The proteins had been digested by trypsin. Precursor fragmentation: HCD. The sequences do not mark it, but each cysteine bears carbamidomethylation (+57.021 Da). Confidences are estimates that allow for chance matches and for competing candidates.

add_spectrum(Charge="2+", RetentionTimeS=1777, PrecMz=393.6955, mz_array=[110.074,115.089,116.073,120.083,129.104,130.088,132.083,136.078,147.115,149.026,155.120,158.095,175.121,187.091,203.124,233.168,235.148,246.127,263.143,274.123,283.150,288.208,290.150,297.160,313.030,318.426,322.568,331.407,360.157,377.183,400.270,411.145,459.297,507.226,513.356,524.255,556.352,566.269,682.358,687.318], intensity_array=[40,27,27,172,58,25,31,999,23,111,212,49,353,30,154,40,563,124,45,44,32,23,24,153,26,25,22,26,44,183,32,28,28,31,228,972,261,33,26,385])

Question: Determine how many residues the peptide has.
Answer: 6 amino acid residues.

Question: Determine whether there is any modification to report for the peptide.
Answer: Negative.

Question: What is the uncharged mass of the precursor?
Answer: 785.376 Da, where the mass equals 2 times (m/z − 1.00728).

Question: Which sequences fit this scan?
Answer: VYFSDR
ID confidence: confident

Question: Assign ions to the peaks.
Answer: {"y1+": 175.12, "y2+": 290.15, "y3+": 377.18, "y4+": 524.26, "y5+": 687.32, "b2+": 263.14, "y1-NH3+": 158.10, "y3-NH3+": 360.16, "y4-NH3+": 507.23, "a2+": 235.15, "imm. F": 120.08, "imm. Y": 136.08}

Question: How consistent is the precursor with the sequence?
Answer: Compared with the calculated m/z (393.6927), the error amounts to +7.2 ppm.

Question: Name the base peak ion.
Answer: The signal at m/z 136.078 corresponds to imm. Y, namely the immonium ion of tyrosine.